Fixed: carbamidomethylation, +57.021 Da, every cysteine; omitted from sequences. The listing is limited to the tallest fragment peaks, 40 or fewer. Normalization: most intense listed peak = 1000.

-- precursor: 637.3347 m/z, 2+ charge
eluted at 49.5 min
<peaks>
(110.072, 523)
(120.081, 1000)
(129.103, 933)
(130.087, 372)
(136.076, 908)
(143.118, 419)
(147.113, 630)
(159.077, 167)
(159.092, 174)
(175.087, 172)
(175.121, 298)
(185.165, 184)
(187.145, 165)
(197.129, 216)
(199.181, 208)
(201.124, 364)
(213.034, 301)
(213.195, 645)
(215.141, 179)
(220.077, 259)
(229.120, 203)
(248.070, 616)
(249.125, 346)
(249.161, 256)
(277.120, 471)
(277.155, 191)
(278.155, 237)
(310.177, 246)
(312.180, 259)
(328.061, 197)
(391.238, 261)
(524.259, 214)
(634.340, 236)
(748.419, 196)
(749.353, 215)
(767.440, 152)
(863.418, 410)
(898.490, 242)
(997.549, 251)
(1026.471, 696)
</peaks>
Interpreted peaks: {"147.11": "y1", "767.44": "y7", "898.49": "y8", "997.55": "y9", "277.12": "b2", "129.10": "y1-H2O", "130.09": "y1-NH3", "249.13": "a2", "110.07": "imm H", "120.08": "imm F"}
Candidate peptides:
1. FEVMAHIIGEK: 90%
Mods: none | Theoretical neutral mass: 1272.6536 Da | Matched intensity: 35% | Cleavages seen: 4 of 10 | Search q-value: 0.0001 | Source protein: Glutathione S-transferase kappa (gstk1, Q6DGU9) | Location: 206-216 | Protein's organism: Danio rerio | Observed mass: 1272.655 Da | Residues the ladder does not order: F1-E2, A5-E10

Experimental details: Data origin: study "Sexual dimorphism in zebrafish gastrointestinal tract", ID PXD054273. The specimen is from Danio rerio. Conditions of this sample: material: gastrointestinal tract. The proteins had been digested by trypsin. Run on Q Exactive HF, fragmented with HCD.